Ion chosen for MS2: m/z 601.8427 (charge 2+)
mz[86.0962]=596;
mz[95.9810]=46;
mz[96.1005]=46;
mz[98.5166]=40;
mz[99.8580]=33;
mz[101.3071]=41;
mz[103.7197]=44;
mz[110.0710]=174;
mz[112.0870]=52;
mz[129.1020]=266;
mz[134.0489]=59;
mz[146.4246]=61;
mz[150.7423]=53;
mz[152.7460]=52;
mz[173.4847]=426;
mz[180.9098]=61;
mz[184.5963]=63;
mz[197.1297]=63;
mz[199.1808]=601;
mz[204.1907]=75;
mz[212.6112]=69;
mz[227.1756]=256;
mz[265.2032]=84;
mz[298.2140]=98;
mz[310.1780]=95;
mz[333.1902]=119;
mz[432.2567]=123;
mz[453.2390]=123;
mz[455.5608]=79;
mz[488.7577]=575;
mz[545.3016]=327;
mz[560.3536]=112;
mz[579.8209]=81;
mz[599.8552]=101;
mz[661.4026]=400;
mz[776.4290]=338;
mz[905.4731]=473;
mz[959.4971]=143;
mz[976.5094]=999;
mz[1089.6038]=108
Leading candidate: LLAEDTKVRSA (firm)
Formula: C51H91N15O18
Precursor error: +3.5 ppm
Explained intensity: 70%
Species: Homo sapiens
Observed mass: 1201.671 Da
Order not fixed by the main ion series: R9-A11
Peak labels: y3 (333.1902), y4 (432.2567), y5 (560.3536), y6 (661.4026), y7 (776.4290), y8 (905.4731), y8^2 (453.2390), y9 (976.5094), y9^2 (488.7577), y10 (1089.6038), y10^2 (545.3016), b2 (227.1756), b3 (298.2140), a2 (199.1808), imm(L/I) (86.0962), imm(R-NH3) (112.0870)

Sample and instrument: Derived from Homo sapiens. Conditions of this sample: run type: fraction series; strain: SK-N-MC expressing HLA-A*02:01; material: cells; health: Ewing sarcoma; treatment: interferon gamma; dose: 100 IU/mL; time: 24 h; extract: HLA class I peptides (bb7.2 immunoprecipitation); fraction: 2. The peptides went into the measurement without being digested by a protease. Instrument: Orbitrap Fusion, HCD.